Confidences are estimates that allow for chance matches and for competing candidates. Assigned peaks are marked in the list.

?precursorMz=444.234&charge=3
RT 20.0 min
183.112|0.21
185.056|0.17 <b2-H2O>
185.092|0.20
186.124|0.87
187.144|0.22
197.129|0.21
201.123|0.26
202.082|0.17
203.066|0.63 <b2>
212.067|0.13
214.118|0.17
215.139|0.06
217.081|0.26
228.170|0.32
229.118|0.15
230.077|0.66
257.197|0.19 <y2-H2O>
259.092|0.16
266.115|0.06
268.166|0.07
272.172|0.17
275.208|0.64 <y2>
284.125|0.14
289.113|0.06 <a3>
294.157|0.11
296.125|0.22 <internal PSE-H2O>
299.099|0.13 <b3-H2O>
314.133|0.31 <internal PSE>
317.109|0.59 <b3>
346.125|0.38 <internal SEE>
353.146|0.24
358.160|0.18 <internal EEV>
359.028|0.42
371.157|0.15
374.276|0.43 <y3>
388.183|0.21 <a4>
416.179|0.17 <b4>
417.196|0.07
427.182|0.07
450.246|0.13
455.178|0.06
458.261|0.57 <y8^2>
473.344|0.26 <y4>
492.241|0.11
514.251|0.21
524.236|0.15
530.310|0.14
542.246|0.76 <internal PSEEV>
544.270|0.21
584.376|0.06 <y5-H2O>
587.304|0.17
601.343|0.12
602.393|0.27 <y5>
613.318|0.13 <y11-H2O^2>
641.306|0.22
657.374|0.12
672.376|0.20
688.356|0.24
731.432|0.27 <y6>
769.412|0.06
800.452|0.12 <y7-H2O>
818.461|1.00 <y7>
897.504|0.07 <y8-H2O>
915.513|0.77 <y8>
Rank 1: SDNVPSEEVVKK, 0.99
Formula: C56H95N15O22
Explained intensity: 53%
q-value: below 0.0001

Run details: The peptides come from proteins digested with trypsin. MS/MS on Q Exactive, fragmentation by HCD.